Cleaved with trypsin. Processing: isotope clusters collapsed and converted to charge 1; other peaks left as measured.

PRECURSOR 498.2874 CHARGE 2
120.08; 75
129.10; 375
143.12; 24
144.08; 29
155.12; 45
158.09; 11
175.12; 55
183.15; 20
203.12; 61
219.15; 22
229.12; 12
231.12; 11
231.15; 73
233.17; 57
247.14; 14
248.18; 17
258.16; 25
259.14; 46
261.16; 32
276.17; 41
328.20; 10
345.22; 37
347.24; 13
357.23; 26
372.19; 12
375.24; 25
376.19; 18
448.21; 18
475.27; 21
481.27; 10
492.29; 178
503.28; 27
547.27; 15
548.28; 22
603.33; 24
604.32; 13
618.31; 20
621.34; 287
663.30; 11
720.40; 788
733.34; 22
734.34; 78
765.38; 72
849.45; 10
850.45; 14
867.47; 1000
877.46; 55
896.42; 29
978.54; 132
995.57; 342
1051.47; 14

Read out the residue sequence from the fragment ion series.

The uncharged mass of the precursor at m/z 498.2874 (2+) is 994.560 Da.

y fragments, read from the C-terminus, starting with one water and one proton (19.018):
y1 175.12: +156.10 = R
y3 345.22: +170.10 = perhaps A + V, or G + L/I (order unknown)
y4 492.29: +147.07 = F
y5 621.34: +129.05 = E
y6 720.40: +99.06 = V
y7 867.47: +147.07 = F
From the last y ion to the intact peptide (MH+): 128.10 = K

b series | from N-terminus | start H+ (1.007):
b2 276.17: +275.16 = perhaps F + K (order unknown)
b3 375.24: +99.07 = V

That gives KFVEF(170.10 Da)R; these steps do not settle the rest.

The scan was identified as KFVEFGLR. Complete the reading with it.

170.10 Da is GL, whose residues add up to 170.106.
Total: 994.560 Da calculated, 994.560 Da from the precursor.

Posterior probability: 99%
Ions assigned: 175.12 (y1), 345.22 (y3), 492.29 (y4), 621.34 (y5), 720.40 (y6), 867.47 (y7), 276.17 (b2), 375.24 (b3), 158.09 (y1-NH3), 328.20 (y3-NH3), 475.27 (y4-NH3), 603.33 (y5-H2O), 604.32 (y5-NH3), 850.45 (y7-NH3), 258.16 (b2-H2O), 259.14 (b2-NH3), 357.23 (b3-H2O), 248.18 (a2), 347.24 (a3), 995.57 (p), 219.15 (FV-CO internal), 229.12 (VE internal), 247.14 (FV internal), 120.08 (immonium F)